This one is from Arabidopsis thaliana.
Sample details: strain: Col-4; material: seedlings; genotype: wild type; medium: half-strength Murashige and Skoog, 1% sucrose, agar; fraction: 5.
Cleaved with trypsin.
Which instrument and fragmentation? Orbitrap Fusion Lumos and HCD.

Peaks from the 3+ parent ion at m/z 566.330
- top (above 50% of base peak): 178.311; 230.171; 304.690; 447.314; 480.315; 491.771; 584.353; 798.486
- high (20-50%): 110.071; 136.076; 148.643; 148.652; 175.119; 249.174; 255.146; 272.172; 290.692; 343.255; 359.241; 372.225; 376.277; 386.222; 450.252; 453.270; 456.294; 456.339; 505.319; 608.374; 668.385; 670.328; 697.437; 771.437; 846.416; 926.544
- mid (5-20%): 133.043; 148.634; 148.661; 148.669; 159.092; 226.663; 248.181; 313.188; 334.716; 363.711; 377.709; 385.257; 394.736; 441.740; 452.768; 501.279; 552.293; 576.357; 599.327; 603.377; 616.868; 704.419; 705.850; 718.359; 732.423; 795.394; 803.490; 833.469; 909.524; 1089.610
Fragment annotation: 175.119 = y1 | 272.172 = y2 | 385.257 = y3 | 456.294 = y4 | 584.353 = y5 | 697.437 = y6 | 798.486 = y7 | 926.544 = y8 | 1089.610 = y9 | 343.255 = b1 | 480.315 = b2 | 608.374 = b3 | 304.690 = b3^2+ | 771.437 = b4 | 386.222 = b4^2+ | 450.252 = b5^2+ | 255.146 = y2-NH3 | 909.524 = y8-NH3 | 377.709 = b4-NH3^2+ | 441.740 = b5-NH3^2+ | 491.771 = b6-H2O^2+ | 313.188 = internal-IQA | 110.071 = Imm-H | 136.076 = Imm-Y | 230.171 = whole tag
What it could be: {"[+229.1629]-IHQYQTIQAIPR": "almost certain, 99%"}
Molecular formula: C74[13C]4H126N21[15N]O20 | Calculated monoisotopic mass: 1695.9623 Da | Explained intensity: 55% | Order not shown by the fragments: none